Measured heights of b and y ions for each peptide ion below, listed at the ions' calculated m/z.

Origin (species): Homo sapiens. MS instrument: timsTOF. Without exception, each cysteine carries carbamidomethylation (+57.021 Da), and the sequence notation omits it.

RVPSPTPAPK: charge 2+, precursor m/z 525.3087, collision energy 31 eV
244.166:656(y2) 256.177:608(b2) 412.255:216(y4) 440.262:784(b4) 610.356:560(y6) 638.362:976(b6) 735.415:480(b7) 794.441:304(y8) 806.452:1000(b8) 893.509:592(y9)

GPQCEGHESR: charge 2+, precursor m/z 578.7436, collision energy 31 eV
283.140:1000(b3) 391.194:548(y3) 443.171:571(b4) 528.253:778(y4) 585.274:222(y5) 714.317:571(y6) 874.347:643(y7) 982.368:635(b9) 1002.406:373(y8)

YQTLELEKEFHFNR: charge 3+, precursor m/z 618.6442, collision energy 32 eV
287.148:505(y4²⁺) 289.162:467(y2) 292.129:264(b2) 393.177:517(b3) 436.230:275(y3) 503.266:297(b8²⁺) 553.773:357(y8²⁺) 573.289:308(y4) 610.315:709(y9²⁺) 674.836:385(y10²⁺)
720.358:396(y5) 731.378:214(y11²⁺) 781.902:1000(y12²⁺) 845.931:500(y13²⁺) 849.400:434(y6) 977.495:500(y7) 1106.538:231(y8) 1219.622:115(y9)

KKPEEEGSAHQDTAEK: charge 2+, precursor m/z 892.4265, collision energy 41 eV
448.240:500(y4) 563.267:971(y5) 828.385:929(y7) 885.431:314(b8) 1043.475:386(y10) 1172.518:1000(y11)

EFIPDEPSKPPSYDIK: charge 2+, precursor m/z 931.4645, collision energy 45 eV
260.197:882(y2) 375.224:577(y3) 538.287:1000(y4) 731.325:988(b6) 819.425:553(y7) 1043.504:294(b9)

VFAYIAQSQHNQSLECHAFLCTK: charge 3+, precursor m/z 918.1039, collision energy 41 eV
247.144:500(b2) 318.181:621(b3) 481.245:629(b4) 594.329:552(b5) 665.366:509(b6) 668.344:500(y5) 694.341:233(b12²⁺) 739.381:233(y6) 804.369:750(y13²⁺) 872.898:629(y14²⁺)
876.440:457(y7) 980.444:354(y16²⁺) 1036.470:1000(y8) 1044.473:983(y17²⁺) 1079.991:276(y18²⁺) 1136.534:190(y19²⁺) 1165.513:440(y9) 1218.065:759(y20²⁺) 1253.584:802(y21²⁺) 1278.597:95(y10)
1327.118:724(y22²⁺)

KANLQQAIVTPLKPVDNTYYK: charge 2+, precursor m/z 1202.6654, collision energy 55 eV
683.383:1000(b6) 688.330:904(y5) 754.421:397(b7) 966.573:178(b9) 999.478:671(y8) 1067.621:534(b10) 1127.573:973(y9) 1337.710:247(y11)

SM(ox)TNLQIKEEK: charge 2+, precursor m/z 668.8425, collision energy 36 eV
533.293:505(y4) 563.249:689(b5) 646.377:932(y5) 887.520:301(y7) 1001.563:379(y8) 1102.610:87(y9) 1190.572:1000(b10)

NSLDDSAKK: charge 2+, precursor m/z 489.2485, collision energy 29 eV
315.166:360(b3) 346.245:1000(y3) 548.304:350(y5) 632.252:360(b6) 663.331:430(y6) 776.415:600(y7) 863.447:560(y8)

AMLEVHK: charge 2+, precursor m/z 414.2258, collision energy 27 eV
284.172:819(y2) 383.240:894(y3) 512.283:1000(y4) 625.367:452(y5) 756.407:771(y6)

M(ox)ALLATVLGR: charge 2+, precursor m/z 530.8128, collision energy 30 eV
219.080:158(b2) 232.140:203(y2) 332.164:167(b3) 345.224:267(y3) 444.293:293(y4) 445.248:363(b4) 545.341:386(y5) 616.378:997(y6) 729.462:1000(y7) 829.485:206(b8)
842.546:277(y8) 913.583:125(y9)

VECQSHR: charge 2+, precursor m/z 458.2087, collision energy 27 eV
399.210:1000(y3) 527.268:650(y4) 687.299:602(y5) 741.298:194(b6) 816.342:258(y6)

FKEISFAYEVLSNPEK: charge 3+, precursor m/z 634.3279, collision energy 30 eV
303.168:83(b5²⁺) 373.208:533(y3) 393.721:1000(y7²⁺) 412.221:842(b7²⁺) 487.251:567(y4) 539.774:508(y9²⁺) 574.283:375(y5) 575.293:583(y10²⁺) 605.329:442(b5) 607.808:950(b10²⁺)
687.367:692(y6) 752.398:267(b6) 786.436:975(y7) 823.435:558(b7) 915.478:833(y8) 986.498:425(b8) 1115.541:417(b9)

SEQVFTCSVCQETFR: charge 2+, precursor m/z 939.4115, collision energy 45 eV
345.140:1000(b3) 444.209:267(b4) 840.367:289(y6) 939.435:100(y7) 1026.467:611(y8) 1186.498:600(y9) 1287.546:256(y10)